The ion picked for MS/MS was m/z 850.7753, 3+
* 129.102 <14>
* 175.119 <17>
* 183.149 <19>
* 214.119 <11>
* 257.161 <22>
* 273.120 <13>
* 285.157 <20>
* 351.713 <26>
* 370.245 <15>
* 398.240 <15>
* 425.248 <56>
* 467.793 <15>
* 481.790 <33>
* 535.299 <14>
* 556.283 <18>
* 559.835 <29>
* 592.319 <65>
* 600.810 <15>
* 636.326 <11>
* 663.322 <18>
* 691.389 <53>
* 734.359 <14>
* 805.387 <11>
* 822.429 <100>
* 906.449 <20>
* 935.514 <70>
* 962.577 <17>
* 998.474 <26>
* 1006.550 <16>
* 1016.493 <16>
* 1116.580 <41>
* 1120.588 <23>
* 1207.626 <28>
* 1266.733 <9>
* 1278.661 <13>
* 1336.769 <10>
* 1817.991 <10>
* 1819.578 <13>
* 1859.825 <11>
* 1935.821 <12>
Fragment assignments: none
Plausible peptides: no confident match
Precursor neutral mass: 2549.304 Da

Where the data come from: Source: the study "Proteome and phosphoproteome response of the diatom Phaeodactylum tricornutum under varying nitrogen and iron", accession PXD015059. The sample under study is from Phaeodactylum tricornutum. The sample: material: cells; fraction: fraction 1. Spectra were acquired on LTQ Orbitrap Velos.